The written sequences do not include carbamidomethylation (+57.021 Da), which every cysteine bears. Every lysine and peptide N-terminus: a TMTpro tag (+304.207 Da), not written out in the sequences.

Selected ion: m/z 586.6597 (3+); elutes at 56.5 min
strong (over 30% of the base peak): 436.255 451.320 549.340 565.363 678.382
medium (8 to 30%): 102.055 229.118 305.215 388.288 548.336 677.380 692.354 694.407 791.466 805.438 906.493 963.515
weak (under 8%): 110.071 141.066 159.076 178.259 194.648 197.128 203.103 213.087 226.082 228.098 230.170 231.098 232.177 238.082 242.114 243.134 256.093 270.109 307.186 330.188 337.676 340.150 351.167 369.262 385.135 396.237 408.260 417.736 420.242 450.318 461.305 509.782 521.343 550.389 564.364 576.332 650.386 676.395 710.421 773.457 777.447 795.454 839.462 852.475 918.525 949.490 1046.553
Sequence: MIELDGTENK
Reliability: favoured
Other contenders: MLELDGTENK (outside chance)
Mass alone cannot separate the I and L versions.
Fragment matches (best match): 102.06 immonium E | 141.07 internal GT-H2O | 159.08 internal GT | 203.10 internal TE-CO | 213.09 internal TE-H2O | 229.12 internal LD | 231.10 internal TE | 243.13 internal IE | 305.22 whole tag | 408.26 a1 | 417.74 y5-H2O++ | 436.26 b1 | 451.32 y1 | 521.34 a2 | 548.34 y2-NH3 | 549.34 b2 | 565.36 y2 | 650.39 a3 | 676.40 y3-H2O | 677.38 y3-NH3 | 678.38 b3 | 694.41 y3 | 773.46 b4-H2O | 777.45 y4-H2O | 791.47 b4 | 795.45 y4 | 852.48 y5 | 906.49 b5 | 949.49 y6-H2O | 963.52 b6 | 1046.55 b7-H2O

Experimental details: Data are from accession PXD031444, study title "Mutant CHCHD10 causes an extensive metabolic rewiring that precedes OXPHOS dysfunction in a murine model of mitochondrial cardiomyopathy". The sample was sourced from Mus musculus. Conditions of this sample: material: heart. The peptides come from proteins digested with trypsin. Fragment spectra were generated by HCD and measured on Orbitrap Fusion Lumos.